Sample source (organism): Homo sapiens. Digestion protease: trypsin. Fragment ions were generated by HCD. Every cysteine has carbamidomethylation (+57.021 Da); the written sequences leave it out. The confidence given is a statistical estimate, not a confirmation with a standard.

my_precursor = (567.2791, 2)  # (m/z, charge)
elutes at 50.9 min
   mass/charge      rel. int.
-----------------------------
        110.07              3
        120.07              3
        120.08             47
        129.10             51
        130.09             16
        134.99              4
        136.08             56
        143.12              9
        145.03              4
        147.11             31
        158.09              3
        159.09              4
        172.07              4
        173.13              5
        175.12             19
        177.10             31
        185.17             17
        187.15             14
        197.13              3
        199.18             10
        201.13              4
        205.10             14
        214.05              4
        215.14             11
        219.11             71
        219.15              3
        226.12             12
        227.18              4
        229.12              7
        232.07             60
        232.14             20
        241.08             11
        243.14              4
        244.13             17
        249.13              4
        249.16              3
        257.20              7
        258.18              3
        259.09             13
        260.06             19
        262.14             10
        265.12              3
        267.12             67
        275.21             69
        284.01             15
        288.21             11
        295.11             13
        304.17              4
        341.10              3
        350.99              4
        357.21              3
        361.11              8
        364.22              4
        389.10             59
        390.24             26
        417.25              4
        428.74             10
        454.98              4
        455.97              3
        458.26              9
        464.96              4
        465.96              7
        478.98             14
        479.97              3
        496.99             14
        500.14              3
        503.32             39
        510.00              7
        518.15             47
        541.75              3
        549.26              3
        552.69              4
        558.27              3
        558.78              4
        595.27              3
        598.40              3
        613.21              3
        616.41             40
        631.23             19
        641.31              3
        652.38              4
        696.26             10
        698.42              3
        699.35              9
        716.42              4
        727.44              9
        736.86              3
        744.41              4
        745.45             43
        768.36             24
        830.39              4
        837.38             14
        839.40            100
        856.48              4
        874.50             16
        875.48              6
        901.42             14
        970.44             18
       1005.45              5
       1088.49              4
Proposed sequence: unknown